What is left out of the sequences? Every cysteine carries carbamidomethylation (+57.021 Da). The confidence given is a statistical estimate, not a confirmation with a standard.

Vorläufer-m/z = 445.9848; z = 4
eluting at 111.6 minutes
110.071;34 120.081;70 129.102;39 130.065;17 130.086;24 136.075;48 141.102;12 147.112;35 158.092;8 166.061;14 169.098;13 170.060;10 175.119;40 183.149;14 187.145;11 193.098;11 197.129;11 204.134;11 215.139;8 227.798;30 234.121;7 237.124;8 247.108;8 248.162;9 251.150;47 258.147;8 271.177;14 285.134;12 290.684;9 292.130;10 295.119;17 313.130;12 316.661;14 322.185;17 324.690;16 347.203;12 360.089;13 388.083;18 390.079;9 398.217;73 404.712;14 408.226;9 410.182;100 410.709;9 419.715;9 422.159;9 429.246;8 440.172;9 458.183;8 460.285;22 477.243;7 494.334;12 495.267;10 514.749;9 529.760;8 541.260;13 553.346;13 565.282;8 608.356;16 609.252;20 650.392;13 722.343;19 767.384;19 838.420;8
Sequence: IHFPLATYAPVISAEK, carrying an aluminium ion in place of three protons (+23.958 Da) at an undetermined site - fairly confident
Precursor neutral mass: 1779.910 Da
Peak labels: 110.071 -> Imm-H, 120.081 -> Imm-F, 129.102 -> y1-H2O, 130.086 -> y1-NH3, 136.075 -> Imm-Y, 147.112 -> y1, 251.150 -> b2, 398.217 -> b3, 410.709 -> y8-H2O²⁺, 419.715 -> y8²⁺, 429.246 -> internal FPLA, 440.172 -> y4-H2O, 458.183 -> y4, 495.267 -> b4, 608.356 -> b5, 767.384 -> y7, 838.420 -> y8

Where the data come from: The sample comes from Mus musculus. Digestion: trypsin. Tandem mass spectra were obtained on Orbitrap Exploris 480 by means of HCD fragmentation.